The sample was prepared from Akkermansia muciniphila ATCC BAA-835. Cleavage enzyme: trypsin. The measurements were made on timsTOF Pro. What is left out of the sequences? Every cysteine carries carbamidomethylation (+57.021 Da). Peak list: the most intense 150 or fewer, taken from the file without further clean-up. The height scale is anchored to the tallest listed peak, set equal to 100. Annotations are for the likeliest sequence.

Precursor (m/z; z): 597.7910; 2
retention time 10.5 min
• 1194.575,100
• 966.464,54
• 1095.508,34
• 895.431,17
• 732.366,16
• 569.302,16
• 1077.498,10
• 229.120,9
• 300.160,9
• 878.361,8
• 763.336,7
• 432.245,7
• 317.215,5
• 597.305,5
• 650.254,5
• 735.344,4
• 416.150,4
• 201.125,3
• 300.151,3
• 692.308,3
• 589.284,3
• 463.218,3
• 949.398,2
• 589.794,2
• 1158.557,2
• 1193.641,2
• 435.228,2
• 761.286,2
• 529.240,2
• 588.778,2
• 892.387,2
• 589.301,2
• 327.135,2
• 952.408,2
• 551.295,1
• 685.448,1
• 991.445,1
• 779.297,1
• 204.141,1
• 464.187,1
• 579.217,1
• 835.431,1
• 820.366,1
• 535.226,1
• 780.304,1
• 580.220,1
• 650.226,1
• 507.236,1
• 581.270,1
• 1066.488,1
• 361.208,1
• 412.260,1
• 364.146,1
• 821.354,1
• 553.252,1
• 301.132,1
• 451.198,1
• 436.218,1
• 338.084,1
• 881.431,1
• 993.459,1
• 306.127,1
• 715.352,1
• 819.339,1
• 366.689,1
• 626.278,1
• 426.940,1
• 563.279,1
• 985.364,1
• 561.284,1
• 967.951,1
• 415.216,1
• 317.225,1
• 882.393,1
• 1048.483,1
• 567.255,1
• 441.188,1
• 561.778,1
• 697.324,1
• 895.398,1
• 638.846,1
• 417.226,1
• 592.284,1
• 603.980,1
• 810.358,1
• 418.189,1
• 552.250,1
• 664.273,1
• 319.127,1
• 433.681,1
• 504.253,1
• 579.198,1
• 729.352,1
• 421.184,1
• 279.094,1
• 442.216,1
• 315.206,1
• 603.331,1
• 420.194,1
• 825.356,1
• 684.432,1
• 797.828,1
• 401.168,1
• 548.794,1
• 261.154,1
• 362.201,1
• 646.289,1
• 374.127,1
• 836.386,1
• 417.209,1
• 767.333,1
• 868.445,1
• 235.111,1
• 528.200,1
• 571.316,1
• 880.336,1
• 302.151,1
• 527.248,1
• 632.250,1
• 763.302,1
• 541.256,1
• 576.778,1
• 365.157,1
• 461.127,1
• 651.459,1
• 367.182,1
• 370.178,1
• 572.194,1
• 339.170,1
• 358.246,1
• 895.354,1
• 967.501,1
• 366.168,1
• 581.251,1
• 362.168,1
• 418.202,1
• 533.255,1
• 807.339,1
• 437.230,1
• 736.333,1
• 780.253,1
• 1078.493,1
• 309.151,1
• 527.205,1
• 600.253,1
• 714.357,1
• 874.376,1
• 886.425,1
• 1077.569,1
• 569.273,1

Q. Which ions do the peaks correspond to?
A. y3 at 317.215 | y4 at 432.245 | y5 at 569.302 | y6 at 732.366 | y6^2 at 366.689 | y7 at 895.431 | y8 at 966.464 | y9 at 1095.508 | b2 at 229.120 | b3 at 300.160 | b4 at 463.218 | b5 at 626.278 | b6 at 763.336 | b7 at 878.361 | b8 at 991.445 | b9 at 1048.483 | y4-NH3 at 415.216 | y5-H2O at 551.295 | y6-H2O at 714.357 | y6-NH3 at 715.352 | y9-H2O at 1077.498 | a2 at 201.125 | a6 at 735.344 | prec-H2O^2 at 588.778 | prec-NH3^2 at 589.284 | prec at 1194.575 | YY internal at 327.135 | EAY internal at 364.146 | YHDI internal at 529.240 | AYYH internal at 535.226 | YYHD internal at 579.217 | y9-H2O iso1 at 1078.493

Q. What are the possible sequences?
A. VEAYYHDIGK [almost certain, 99%]

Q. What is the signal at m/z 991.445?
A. The ion at m/z 991.445 is b8, corresponding to the first 8 residues (VEAYYHDI), charge 1+.